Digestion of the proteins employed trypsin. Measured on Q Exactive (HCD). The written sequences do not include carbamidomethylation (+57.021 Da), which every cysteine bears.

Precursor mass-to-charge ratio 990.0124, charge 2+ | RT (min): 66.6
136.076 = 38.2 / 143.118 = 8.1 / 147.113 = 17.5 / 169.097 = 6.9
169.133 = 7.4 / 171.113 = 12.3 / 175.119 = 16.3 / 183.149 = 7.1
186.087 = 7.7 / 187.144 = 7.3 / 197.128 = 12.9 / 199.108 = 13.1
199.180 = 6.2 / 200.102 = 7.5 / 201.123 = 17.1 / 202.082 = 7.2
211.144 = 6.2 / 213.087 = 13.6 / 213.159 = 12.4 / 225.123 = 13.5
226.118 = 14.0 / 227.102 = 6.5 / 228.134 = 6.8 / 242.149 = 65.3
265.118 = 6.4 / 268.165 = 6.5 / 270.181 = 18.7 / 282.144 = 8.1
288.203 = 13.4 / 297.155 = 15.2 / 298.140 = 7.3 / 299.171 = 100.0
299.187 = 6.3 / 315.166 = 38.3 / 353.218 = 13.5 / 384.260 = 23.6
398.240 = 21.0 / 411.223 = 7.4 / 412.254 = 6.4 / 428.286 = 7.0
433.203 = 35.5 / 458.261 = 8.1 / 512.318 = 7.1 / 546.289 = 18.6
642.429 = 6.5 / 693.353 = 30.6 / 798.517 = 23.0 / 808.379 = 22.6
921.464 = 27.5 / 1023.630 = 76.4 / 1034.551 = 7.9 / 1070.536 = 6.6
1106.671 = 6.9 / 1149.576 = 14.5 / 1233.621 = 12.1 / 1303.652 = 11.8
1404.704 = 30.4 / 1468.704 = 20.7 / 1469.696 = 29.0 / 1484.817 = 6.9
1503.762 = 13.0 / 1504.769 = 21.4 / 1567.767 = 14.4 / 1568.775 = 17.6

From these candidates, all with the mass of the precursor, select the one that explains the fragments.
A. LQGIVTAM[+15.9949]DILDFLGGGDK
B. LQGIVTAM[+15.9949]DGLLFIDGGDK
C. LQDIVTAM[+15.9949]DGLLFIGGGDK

Answer: A

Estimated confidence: almost certain, 99%
Marked peaks: 147.113 -> y1, 225.123 -> b2-NH3, 228.134 -> internal LGG, 242.149 -> b2, 270.181 -> internal GIV, 282.144 -> b3-NH3, 299.171 -> b3, 384.260 -> a4, 398.240 -> internal QGIV, 412.254 -> b4, 433.203 -> y5, 546.289 -> y6, 693.353 -> y7, 808.379 -> y8, 921.464 -> y9, 1034.551 -> y10, 1149.576 -> y11, 1303.652 -> y13-CH4SO, 1404.704 -> y14-CH4SO, 1468.704 -> y14, 1469.696 -> y14 M+1, 1503.762 -> y15-CH4SO, 1504.769 -> y15-CH4SO M+1, 1567.767 -> y15, 1568.775 -> y15 M+1